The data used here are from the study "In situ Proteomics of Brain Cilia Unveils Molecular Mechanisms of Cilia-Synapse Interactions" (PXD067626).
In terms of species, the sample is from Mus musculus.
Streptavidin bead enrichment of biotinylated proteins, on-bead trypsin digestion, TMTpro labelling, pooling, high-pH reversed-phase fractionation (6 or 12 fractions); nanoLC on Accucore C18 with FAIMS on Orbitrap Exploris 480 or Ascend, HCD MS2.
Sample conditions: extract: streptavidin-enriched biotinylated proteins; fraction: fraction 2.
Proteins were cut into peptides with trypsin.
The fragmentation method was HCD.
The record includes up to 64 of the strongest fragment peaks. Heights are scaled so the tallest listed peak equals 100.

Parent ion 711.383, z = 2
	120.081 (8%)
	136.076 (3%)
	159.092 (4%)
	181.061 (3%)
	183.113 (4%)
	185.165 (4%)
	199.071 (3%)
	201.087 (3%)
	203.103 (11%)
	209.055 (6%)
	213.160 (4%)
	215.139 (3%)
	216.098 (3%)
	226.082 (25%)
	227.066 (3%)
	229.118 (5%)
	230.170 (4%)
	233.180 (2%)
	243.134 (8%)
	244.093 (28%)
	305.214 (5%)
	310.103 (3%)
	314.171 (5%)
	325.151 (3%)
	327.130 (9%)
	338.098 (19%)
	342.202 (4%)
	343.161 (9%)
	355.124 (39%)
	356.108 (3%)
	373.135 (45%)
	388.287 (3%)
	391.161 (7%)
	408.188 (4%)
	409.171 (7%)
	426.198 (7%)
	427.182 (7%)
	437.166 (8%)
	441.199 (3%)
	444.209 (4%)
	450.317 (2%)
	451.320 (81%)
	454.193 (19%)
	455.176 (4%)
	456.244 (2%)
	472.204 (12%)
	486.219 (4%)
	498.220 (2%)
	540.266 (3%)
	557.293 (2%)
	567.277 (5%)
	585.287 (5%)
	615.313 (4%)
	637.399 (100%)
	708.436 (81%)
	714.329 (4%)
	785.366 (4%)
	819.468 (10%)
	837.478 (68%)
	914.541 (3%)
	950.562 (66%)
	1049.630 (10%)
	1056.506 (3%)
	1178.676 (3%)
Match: ENEVLEAWK[TMTpro] [very strong]
Modifications: a TMTpro tag on K9; Intensity explained: 83%; Backbone bonds with an ion: 7 of 8; Protein match: Spectrin beta chain, non-erythrocytic 1 (Sptbn1, Q62261); Position in protein: 1886-1894; Organism: Mus musculus; Measured neutral mass: 1420.751 Da; Residues the ladder does not order: E1-N2
Assigned peaks: 159.092 immonium W, 185.165 VL-CO internal, 201.087 EA internal, 213.160 VL internal, 215.139 LE-CO internal, 216.098 a2+, 226.082 b2-H2O+, 227.066 b2-NH3+, 229.118 EV internal, 243.134 LE internal, 244.093 b2+, 305.214 whole tag, 314.171 LEA internal, 325.151 NEV-H2O internal, 342.202 EVL internal, 343.161 NEV internal, 355.124 b3-H2O+, 356.108 b3-NH3+, 373.135 b3+, 444.209 a4+, 451.320 y1+, 454.193 b4-H2O+, 455.176 b4-NH3+, 456.244 NEVL internal, 472.204 b4+, 557.293 a5+, 567.277 b5-H2O+, 585.287 b5+, 637.399 y2+, 708.436 y3+, 714.329 b6+, 785.366 b7+, 819.468 y4-H2O+, 837.478 y4+, 950.562 y5+, 1049.630 y6+, 1178.676 y7+